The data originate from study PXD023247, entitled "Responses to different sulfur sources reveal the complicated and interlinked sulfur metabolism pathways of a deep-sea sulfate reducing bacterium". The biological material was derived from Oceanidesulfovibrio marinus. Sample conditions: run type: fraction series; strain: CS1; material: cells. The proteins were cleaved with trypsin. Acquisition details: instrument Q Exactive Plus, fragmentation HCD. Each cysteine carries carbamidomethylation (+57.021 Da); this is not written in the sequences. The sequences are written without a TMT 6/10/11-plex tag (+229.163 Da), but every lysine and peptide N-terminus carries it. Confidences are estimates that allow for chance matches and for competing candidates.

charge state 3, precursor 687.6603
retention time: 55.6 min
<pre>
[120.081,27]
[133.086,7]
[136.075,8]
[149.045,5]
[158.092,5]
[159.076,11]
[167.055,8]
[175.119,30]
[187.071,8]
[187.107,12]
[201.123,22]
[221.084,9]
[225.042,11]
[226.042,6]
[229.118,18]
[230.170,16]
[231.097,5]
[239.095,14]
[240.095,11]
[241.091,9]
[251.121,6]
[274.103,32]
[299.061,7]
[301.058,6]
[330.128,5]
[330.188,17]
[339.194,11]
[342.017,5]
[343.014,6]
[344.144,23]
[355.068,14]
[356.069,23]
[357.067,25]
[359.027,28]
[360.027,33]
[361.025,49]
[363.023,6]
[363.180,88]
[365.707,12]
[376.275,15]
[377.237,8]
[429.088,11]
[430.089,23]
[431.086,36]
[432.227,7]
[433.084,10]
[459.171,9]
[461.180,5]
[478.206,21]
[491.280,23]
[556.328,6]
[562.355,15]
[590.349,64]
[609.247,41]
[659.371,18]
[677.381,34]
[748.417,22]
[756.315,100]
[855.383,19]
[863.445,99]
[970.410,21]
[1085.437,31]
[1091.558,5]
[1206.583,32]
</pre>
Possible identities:
  FGGVSADLDDVFMDGMR, probability 99%
Modified residues: only the fixed ones
Error: +2.2 ppm
Bonds covered: 14 of 16
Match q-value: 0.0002
Protein: NADH-quinone oxidoreductase subunit D (nuoD, A0ABX6NP24)
Species: Oceanidesulfovibrio marinus
Order not fixed by the main ion series: G15-M16
Labelled peaks: imm F = 120.08; y1-NH3 = 158.09; SA internal = 159.08; y1 = 175.12; AD internal = 187.07; VS internal = 187.11; DL-CO internal = 201.12; DL internal = 229.12; cleaved tag = 230.17; y4-NH3(2+) = 231.10; SAD internal = 274.10; DDV internal = 330.13; DLD internal = 344.14; y3 = 363.18; b1 = 377.24; DLDD internal = 459.17; y4-NH3 = 461.18; y4 = 478.21; b3 = 491.28; a4 = 562.36; b4 = 590.35; y5 = 609.25; b5-H2O = 659.37; b5 = 677.38; b6 = 748.42; y6 = 756.32; y7 = 855.38; b7 = 863.45; y8 = 970.41; y9 = 1085.44; b9 = 1091.56; b10 = 1206.58